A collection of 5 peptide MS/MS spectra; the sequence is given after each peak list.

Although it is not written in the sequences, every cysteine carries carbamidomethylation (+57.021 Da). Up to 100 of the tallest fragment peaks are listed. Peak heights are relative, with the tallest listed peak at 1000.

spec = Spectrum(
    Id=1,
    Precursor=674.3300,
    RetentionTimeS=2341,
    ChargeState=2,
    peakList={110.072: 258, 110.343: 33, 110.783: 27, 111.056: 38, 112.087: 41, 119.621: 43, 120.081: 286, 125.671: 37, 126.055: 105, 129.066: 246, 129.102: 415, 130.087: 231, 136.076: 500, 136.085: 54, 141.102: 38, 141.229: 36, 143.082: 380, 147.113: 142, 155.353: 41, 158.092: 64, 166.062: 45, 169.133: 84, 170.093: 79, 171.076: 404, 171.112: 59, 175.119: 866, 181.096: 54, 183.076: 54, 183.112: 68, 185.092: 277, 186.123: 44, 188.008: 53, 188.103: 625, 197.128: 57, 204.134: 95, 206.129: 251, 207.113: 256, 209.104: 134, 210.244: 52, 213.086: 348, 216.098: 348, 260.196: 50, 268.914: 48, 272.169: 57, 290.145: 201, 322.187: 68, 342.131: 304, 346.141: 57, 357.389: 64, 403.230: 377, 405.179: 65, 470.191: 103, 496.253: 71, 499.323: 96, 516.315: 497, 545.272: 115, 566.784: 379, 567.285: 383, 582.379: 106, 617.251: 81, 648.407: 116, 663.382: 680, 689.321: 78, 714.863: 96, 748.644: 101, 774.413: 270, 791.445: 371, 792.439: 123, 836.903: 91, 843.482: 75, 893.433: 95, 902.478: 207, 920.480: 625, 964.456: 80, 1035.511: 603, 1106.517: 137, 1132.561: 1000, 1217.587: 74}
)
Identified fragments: y1 = 175.12, y2 = 290.15, y3 = 403.23, y4 = 516.32, y5 = 663.38, y6 = 791.45, y7 = 920.48, y8 = 1035.51, y9 = 1132.56, y9^2 = 566.78, b2 = 216.10, y1-17 = 158.09, y6-17 = 774.41, y7-18 = 902.48, a2 = 188.10, int PD-28 = 185.09, int PD = 213.09, int PDE = 342.13, int EQF = 405.18, int PDEQ = 470.19, imm. R-17 = 112.09, imm. F = 120.08, y9^2 isotope = 567.29
Peptide call: NTPDEQFILDR - 99%
Modified residues: none
Backbone bonds with an ion: 9 of 10
Protein's organism: Homo sapiens

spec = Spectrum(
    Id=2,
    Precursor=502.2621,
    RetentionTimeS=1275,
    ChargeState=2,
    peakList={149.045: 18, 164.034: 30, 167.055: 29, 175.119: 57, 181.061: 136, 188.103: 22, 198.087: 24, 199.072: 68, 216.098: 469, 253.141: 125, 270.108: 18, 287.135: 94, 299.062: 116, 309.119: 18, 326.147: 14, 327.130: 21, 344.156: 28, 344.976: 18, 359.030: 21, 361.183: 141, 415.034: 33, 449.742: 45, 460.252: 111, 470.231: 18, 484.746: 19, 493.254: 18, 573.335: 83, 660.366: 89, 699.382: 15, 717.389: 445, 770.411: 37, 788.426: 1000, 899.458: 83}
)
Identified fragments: y1 = 175.12, y3 = 361.18, y4 = 460.25, y5 = 573.34, y6 = 660.37, y7 = 717.39, y8 = 788.43, b2 = 216.10, b3 = 287.14, b4 = 344.16, y7-18 = 699.38, y8-18 = 770.41, y9-17 = 899.46, y9-18^2 = 449.74, b2-18 = 198.09, b2-17 = 199.07, b3-17 = 270.11, b4-18 = 326.15, b4-17 = 327.13, a2 = 188.10, parent-18^2 = 493.25
Peptide call: SQAGSLVGER - 99%
Modified residues: none
Backbone bonds with an ion: 7 of 9
Protein's organism: Homo sapiens

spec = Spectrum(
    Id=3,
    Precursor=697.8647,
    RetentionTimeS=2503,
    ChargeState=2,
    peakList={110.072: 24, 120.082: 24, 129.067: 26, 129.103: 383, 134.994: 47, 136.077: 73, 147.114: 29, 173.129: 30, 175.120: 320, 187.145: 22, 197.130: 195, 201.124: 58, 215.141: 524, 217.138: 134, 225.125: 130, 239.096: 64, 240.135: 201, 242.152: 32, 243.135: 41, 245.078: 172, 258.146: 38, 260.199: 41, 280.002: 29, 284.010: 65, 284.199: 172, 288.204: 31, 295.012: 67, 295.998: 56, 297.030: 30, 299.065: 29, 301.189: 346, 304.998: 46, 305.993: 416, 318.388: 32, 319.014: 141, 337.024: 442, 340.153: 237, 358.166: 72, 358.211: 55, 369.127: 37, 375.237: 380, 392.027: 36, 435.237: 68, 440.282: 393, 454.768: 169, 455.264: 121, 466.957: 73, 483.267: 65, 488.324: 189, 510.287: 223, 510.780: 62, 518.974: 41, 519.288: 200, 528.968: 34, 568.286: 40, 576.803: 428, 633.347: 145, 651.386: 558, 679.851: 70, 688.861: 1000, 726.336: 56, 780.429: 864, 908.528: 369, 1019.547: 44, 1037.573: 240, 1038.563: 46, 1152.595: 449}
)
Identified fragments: y1 = 175.12, y2 = 288.20, y3 = 375.24, y4 = 488.32, y5 = 651.39, y6 = 780.43, y7 = 908.53, y7^2 = 454.77, y8 = 1037.57, y8^2 = 519.29, y9 = 1152.60, y9^2 = 576.80, y10^2 = 633.35, b2 = 243.14, b3 = 358.17, y3-17 = 358.21, y8-18 = 1019.55, y8-18^2 = 510.29, y8-17^2 = 510.78, y9-17^2 = 568.29, b2-18 = 225.13, b3-18 = 340.15, b6-18 = 726.34, a2 = 215.14, parent-18^2 = 688.86, int IS-28 = 173.13, int IS = 201.12, int EK-18 = 240.14, int DE = 245.08, int EK = 258.15, imm. Y = 136.08
Peptide call: EIDEKEYISLR - 99%
Modified residues: none
Backbone bonds with an ion: 10 of 10
Protein's organism: Homo sapiens

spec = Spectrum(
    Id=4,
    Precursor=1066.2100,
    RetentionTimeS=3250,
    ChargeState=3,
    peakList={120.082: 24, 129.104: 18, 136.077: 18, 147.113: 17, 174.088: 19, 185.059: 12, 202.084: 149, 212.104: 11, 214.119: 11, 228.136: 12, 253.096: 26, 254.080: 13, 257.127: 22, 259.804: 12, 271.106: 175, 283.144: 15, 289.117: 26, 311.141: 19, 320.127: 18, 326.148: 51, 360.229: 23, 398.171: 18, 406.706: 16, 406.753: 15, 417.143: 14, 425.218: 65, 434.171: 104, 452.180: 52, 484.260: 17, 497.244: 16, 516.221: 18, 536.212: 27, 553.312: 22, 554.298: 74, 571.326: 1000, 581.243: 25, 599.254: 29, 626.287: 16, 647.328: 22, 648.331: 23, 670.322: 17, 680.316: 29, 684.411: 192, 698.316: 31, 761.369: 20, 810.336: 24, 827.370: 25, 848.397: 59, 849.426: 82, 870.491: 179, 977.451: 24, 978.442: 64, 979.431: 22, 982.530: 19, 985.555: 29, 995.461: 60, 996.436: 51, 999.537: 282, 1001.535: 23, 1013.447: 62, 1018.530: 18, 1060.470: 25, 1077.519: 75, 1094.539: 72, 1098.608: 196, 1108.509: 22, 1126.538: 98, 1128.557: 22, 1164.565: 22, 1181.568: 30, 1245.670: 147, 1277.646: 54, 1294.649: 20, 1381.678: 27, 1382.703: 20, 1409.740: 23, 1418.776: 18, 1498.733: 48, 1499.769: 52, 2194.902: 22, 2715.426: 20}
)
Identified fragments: y1 = 147.11, y3 = 360.23, y5 = 571.33, y6 = 684.41, y7 = 870.49, y8 = 999.54, y9 = 1098.61, y10 = 1245.67, y1-18 = 129.10, y5-17 = 554.30, int NS-28 = 174.09, int NS = 202.08, int PN = 212.10, int NV = 214.12, int NSS-18 = 271.11, int NSS = 289.12, int YF = 311.14, int PNN = 326.15, int PNNV = 425.22, int NSSY = 452.18, int SYFV = 497.24, imm. F = 120.08, imm. Y = 136.08
Peptide call: KEVDEQMLAIQSKNSSYFVEWIPNNVK - 90%
Modified residues: none
Backbone bonds with an ion: 8 of 26

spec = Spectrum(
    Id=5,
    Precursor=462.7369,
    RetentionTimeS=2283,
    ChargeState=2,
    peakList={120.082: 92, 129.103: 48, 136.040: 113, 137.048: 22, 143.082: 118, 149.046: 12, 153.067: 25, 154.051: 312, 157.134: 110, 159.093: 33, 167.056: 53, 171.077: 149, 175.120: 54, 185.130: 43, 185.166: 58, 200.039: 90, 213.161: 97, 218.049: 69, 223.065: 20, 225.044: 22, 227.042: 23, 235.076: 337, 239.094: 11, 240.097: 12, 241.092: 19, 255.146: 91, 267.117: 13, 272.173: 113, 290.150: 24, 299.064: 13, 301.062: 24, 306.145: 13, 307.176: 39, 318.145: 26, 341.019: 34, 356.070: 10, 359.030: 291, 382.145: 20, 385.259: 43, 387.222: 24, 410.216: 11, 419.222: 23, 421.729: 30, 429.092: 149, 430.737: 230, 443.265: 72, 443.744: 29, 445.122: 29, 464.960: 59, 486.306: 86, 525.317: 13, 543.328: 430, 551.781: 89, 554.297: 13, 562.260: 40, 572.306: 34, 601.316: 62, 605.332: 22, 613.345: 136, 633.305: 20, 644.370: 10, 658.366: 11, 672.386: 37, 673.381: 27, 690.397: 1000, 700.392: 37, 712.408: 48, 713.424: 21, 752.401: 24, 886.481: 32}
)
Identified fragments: y1 = 175.12, y2 = 272.17, y3 = 385.26, y4 = 486.31, y5 = 543.33, y6 = 690.40, y7^2 = 419.22, b2 = 235.08, b3 = 382.15, y2-17 = 255.15, y5-18 = 525.32, y6-18 = 672.39, y7-64^2 = 387.22, y7-18^2 = 410.22, b2-64 = 171.08, b3-64 = 318.15, parent-64^2 = 430.74, int FGT = 306.15, imm. F = 120.08
Peptide call: SM[Oxidation]FGTLPR - 99%
Modified residues: oxidation on M2
Backbone bonds with an ion: 7 of 7
Protein's organism: Homo sapiens

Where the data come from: This sample is of Homo sapiens origin. Ion dissociation was performed by HCD.